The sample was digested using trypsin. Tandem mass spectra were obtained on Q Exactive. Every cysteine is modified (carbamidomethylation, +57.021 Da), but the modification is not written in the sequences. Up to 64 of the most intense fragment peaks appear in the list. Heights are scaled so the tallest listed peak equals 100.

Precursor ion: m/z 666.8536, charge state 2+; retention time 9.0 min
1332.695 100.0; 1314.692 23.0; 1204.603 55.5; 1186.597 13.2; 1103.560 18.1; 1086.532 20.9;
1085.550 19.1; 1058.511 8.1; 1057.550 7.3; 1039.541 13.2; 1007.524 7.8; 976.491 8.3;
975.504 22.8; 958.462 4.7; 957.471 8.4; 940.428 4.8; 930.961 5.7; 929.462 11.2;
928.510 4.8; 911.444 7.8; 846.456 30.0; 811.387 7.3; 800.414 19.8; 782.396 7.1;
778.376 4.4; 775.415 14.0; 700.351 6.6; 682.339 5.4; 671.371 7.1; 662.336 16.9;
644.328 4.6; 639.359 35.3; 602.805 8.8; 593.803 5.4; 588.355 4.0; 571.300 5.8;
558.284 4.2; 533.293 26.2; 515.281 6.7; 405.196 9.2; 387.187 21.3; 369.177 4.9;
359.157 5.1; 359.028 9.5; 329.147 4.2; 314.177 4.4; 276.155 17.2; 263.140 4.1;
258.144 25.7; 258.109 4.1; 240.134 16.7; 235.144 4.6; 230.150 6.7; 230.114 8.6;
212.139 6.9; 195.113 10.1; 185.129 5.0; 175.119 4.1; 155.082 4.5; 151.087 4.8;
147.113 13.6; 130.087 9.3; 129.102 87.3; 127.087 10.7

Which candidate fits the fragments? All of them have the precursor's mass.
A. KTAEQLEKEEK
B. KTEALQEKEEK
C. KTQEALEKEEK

KTQEALEKEEK, option C. For the b and y ions, the match counts are 17 for A, 15 for B and 19 for C.

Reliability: 0.99
Labelled peaks:
y1-H2O: 129.10
y1-NH3: 130.09
y1: 147.11
int(AL): 185.13
b2-H2O: 212.14
int(TQ): 230.11
b2: 230.15
int(QE): 258.11
y2-H2O: 258.14
y2: 276.16
int(QEA): 329.15
int(TQE): 359.16
y3-H2O: 387.19
y3: 405.20
y4-H2O: 515.28
y4: 533.29
b5: 558.28
b10++: 593.80
y10++: 602.81
y5-H2O: 644.33
y5: 662.34
b6: 671.37
y6: 775.42
b7-H2O: 782.40
b7: 800.41
y7: 846.46
b8: 928.51
y8-NH3: 958.46
y8: 975.50
b9-H2O: 1039.54
b9: 1057.55
y9-H2O: 1085.55
y9-NH3: 1086.53
y9: 1103.56
b10: 1186.60
y10: 1204.60
precursor: 1332.70